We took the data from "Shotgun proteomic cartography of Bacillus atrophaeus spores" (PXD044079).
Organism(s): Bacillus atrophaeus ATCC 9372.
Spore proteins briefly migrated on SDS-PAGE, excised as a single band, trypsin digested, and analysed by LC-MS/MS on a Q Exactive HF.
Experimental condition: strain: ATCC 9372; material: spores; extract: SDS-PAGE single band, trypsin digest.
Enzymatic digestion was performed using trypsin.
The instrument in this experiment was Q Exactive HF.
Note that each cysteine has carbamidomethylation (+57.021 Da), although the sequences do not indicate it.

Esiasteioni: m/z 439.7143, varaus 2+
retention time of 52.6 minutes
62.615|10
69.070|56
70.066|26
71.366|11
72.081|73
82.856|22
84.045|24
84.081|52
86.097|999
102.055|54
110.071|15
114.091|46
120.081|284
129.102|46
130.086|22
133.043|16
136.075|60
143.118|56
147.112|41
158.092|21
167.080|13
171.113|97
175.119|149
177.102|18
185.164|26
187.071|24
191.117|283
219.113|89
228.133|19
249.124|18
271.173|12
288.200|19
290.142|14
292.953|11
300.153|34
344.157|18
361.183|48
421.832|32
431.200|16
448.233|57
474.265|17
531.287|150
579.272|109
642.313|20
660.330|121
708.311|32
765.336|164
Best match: IGEMCLR (confidence 99%)
Mods: only the fixed ones | Theoretical neutral mass: 877.4150 Da | Precursor error: -1.1 ppm | Explained intensity: 54% | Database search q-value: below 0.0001 | Taxon: Bacillus atrophaeus | Stretches of unproven order: none
Fragment matches:
62.615|10 n/a
69.070|56 n/a
70.066|26 n/a
71.366|11 n/a
72.081|73 n/a
82.856|22 n/a
84.045|24 immonium E-18
84.081|52 n/a
86.097|999 immonium L/I
102.055|54 immonium E
110.071|15 n/a
114.091|46 n/a
120.081|284 n/a
129.102|46 n/a
130.086|22 n/a
133.043|16 immonium C(cam)
136.075|60 n/a
143.118|56 a2
147.112|41 n/a
158.092|21 y1-17
167.080|13 n/a
171.113|97 b2
175.119|149 y1
177.102|18 n/a
185.164|26 n/a
187.071|24 int. GE
191.117|283 n/a
219.113|89 n/a
228.133|19 n/a
249.124|18 n/a
271.173|12 y2-17
288.200|19 y2
290.142|14 y4^2
292.953|11 n/a
300.153|34 b3
344.157|18 n/a
361.183|48 n/a
421.832|32 n/a
431.200|16 b4
448.233|57 y3
474.265|17 n/a
531.287|150 n/a
579.272|109 y4
642.313|20 n/a
660.330|121 n/a
708.311|32 y5
765.336|164 y6